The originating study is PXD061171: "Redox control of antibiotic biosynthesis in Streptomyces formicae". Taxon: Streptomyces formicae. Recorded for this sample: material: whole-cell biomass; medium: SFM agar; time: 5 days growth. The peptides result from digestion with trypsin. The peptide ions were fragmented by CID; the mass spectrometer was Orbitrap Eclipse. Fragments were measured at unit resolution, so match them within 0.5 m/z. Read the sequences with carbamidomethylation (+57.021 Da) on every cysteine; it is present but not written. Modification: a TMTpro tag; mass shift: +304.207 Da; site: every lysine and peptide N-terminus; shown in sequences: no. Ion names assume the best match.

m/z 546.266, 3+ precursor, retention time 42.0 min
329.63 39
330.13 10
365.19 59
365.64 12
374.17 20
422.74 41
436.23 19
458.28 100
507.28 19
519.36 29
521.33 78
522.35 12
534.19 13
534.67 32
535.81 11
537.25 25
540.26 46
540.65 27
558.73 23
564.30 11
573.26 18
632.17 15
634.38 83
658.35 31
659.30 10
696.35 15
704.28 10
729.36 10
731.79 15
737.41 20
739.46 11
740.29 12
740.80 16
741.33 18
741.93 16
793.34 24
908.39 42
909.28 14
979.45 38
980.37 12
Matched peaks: y5(2+) at 329.63; y6(2+) at 365.19; y3 at 374.17; y7(2+) at 422.74; b1 at 436.23; b2 at 507.28; y4 at 521.33; y4 M+1 at 522.35; y9(2+) at 537.25; prec-H2O(3+) at 540.26; b8(2+) at 558.73; b3 at 564.30; b9(2+) at 632.17; y5 at 658.35; y5 M+1 at 659.30; b10(2+) at 696.35; y6 at 729.36; b11(2+) at 731.79; b5 at 793.34; b6 at 908.39; b6 M+1 at 909.28; b7 at 979.45; b7 M+1 at 980.37
Assignment: MAGNDDAHFQAR
Probability correct: 0.99
Modifications: only the fixed ones; Chemical formula: C62[13C]7H106N20[15N]2O22S; Calculated mass: 1635.7748 Da; Protein match: Superoxide dismutase, Ni (KY5_5396c, A0A291QFZ9); Residues: 42-53; Order taken from the database: N4-D5